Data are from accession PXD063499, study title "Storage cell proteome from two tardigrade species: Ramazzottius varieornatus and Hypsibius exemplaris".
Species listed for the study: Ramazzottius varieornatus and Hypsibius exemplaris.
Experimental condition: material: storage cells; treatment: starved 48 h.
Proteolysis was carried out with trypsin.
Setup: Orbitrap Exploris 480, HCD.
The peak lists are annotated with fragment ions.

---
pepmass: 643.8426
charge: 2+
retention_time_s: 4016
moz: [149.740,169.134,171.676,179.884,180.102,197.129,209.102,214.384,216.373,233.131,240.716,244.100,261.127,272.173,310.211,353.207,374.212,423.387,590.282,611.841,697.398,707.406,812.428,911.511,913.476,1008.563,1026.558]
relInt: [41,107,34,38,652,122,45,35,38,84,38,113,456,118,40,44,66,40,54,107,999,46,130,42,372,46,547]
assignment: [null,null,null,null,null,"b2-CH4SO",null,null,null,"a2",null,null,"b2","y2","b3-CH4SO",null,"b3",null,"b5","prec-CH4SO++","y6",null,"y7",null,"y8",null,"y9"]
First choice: IM(ox)ITDPSQIPR
Confidence: 0.99
Close rivals: none
Modified residues: oxidation on M2
Chemical formula: C55H95N15O18S
Theoretical neutral mass: 1285.6700 Da
Mass error: +0.5 ppm
Explained intensity: 70%
Cleavages seen: 5 of 10
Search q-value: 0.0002
Measured neutral mass: 1285.671 Da